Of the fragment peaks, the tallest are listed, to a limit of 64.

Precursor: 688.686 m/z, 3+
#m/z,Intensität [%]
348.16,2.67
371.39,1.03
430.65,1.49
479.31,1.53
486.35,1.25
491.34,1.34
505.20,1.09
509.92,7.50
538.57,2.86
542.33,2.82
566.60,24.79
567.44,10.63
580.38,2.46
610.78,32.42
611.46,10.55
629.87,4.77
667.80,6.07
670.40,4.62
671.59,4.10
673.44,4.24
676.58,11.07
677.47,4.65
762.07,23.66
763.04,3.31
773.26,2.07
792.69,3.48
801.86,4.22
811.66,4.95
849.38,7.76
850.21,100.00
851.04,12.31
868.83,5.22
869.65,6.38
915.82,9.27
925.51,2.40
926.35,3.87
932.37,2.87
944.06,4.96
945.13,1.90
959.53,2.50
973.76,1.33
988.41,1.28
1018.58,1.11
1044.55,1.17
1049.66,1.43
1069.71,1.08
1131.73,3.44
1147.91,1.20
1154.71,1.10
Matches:
1) FSMPGFK(+8)GEGPEVDVNLPK(+8) 99%
Modified residues: a heavy SILAC label on K7 and a heavy SILAC label on K19 | Molecular formula: C81[13C]12H142N18[15N]4O28S | Monoisotopic mass: 2063.0369 Da | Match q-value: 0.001 | From protein: AHNAK nucleoprotein (Ahnak, E9Q616) | Species: Mus musculus | Neutral mass: 2063.036 Da | Order taken from the database: F1-S2, P4-G5, F6-E9, P11-K19
Peak assignments: y(9) 1018.58; y(10)++ 538.57; y(14)++ 773.26; y(16)++ 850.21; y(17)++ 915.82; y(17)+++ 610.78

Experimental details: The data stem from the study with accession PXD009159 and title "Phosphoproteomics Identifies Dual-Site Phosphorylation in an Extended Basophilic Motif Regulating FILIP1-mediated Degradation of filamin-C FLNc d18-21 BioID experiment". Sample source (organism): Mus musculus. Sample details: strain: C2; material: myotubes; treatment: electrical pulse stimulation 4 h; time: differentiation day 4; extract: streptavidin pull-down of biotinylated proteins; mixed conditions: BirA* control, BirA*-FLNc d18-21 with biotin, BirA*-FLNc d18-21 without biotin. The protein sample was treated with trypsin for digestion. Data were collected on LTQ Orbitrap Elite. Fragment masses are of low resolution, good to about 0.5 m/z.